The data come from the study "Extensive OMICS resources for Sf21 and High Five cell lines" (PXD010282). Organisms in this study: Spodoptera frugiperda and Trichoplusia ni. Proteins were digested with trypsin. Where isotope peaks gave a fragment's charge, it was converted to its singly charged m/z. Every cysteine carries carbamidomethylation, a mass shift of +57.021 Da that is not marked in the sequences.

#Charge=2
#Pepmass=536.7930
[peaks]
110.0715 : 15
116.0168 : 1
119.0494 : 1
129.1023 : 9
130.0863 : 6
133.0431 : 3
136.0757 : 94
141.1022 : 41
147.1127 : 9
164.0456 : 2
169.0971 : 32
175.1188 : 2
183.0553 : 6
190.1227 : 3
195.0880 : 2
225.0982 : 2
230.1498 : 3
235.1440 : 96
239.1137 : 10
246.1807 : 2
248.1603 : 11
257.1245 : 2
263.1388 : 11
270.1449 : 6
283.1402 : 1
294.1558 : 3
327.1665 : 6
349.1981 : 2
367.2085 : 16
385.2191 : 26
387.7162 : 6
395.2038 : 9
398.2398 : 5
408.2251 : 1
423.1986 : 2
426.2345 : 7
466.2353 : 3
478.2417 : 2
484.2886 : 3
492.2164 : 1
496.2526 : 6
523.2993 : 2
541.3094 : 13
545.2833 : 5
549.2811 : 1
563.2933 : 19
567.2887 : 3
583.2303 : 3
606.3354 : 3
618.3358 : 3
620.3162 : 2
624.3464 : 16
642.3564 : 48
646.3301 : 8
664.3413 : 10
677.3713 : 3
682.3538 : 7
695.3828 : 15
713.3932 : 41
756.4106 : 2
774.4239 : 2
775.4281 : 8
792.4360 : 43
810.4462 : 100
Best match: YVPATGVHTK - secure
Modified residues: none
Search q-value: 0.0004
Precursor neutral mass: 1071.571 Da
Order not shown by the fragments: Y1-V2
Fragment assignments:
mz,ion
147.1127,y1
248.1603,y2
385.2191,y3
484.2886,y4
541.3094,y5
642.3564,y6
713.3932,y7
810.4462,y8
263.1388,b2
129.1023,y1-H2O
130.0863,y1-NH3
230.1498,y2-H2O
367.2085,y3-H2O
523.2993,y5-H2O
624.3464,y6-H2O
695.3828,y7-H2O
792.4360,y8-H2O
235.1440,a2
141.1022,internal PA-CO
169.0971,internal PA
239.1137,internal HT
270.1449,internal PAT
294.1558,internal GVH
327.1665,internal PATG
395.2038,internal TGVH
426.2345,internal PATGV
563.2933,internal PATGVH
110.0715,imm(H)
136.0757,imm(Y)